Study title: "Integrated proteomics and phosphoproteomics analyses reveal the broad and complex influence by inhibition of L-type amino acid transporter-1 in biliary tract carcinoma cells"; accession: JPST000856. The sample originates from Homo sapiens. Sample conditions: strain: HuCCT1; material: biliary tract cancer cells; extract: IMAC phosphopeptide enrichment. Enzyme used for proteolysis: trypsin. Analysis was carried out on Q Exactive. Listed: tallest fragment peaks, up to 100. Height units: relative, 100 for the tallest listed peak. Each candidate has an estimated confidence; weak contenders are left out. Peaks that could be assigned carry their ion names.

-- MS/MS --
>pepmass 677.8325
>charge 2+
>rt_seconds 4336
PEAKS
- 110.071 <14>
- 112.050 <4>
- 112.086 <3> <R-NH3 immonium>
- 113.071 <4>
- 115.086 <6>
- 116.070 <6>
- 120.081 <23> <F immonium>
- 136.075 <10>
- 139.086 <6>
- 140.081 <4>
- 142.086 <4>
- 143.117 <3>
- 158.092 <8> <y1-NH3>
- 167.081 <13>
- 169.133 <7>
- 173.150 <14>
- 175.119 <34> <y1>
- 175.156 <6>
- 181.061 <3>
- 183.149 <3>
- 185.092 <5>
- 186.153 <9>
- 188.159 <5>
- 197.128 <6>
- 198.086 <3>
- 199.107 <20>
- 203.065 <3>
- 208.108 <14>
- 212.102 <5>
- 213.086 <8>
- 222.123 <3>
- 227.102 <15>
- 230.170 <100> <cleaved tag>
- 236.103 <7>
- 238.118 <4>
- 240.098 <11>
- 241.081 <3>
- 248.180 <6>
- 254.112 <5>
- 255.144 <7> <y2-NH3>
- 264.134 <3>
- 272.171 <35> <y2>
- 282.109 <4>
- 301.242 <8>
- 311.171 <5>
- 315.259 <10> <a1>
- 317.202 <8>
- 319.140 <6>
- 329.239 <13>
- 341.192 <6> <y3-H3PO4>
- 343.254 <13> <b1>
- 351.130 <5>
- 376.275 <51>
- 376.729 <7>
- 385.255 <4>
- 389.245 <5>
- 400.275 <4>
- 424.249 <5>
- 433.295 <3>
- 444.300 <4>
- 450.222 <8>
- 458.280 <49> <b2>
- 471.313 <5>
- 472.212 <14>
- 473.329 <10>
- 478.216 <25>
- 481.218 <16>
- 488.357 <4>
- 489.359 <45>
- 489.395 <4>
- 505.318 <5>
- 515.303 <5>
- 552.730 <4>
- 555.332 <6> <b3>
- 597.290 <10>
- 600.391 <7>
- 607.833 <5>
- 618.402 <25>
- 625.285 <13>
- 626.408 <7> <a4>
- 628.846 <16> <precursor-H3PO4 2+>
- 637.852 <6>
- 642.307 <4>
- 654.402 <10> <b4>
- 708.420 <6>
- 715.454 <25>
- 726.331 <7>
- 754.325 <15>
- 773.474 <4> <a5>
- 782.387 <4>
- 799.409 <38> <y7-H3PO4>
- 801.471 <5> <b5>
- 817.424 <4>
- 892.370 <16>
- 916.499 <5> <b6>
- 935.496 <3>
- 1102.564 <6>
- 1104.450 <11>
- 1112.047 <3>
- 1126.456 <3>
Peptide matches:
- (tmt)-LDPVFDS(ph)PR | near certain, 99%
Theoretical neutral mass: 1353.6533 Da
Mass error: -2.1 ppm
Matched intensity: 35%
Bond coverage: 8 of 8
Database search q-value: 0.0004
Protein match: SUN domain-containing protein 1 (SUN1, O94901)
Location: 42-50
Organism: Homo sapiens
Order taken from the database: none